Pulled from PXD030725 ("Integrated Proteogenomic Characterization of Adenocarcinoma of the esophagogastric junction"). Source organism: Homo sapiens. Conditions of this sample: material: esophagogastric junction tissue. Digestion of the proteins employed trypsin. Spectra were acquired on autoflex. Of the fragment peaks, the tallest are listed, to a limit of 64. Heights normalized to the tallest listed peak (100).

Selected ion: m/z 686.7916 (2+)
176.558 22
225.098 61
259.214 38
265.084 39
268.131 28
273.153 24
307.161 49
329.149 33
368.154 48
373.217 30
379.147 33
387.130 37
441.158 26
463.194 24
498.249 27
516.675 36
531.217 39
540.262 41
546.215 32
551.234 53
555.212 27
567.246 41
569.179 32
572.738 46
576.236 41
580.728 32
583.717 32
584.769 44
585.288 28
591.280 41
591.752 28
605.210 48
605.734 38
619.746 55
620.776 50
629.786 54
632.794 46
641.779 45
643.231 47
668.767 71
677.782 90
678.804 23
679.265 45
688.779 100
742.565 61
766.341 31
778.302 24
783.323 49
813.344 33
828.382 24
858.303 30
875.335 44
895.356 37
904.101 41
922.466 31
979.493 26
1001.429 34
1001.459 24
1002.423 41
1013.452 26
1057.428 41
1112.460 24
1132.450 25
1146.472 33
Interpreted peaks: y3 +HWR 498.249, y4 +S 585.288, y6 +DQ 828.382, b8 875.335, y7-18(2+) 463.194, y9-17 1112.460, y10-17(2+) 620.776, b6-17 643.231, b8-17 858.303, p-18(2+) 677.782
Interpretation: DKEGDDQSHWR
Est. probability: 0.90
Alternative assignments: nothing close
PTMs: none
Theoretical neutral mass: 1371.5804 Da
Share of listed intensity explained: 16%
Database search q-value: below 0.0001
Protein match: Carbonic anhydrase 9 (CA9, Q16790)
Residues: 132-142
Observed mass: 1371.569 Da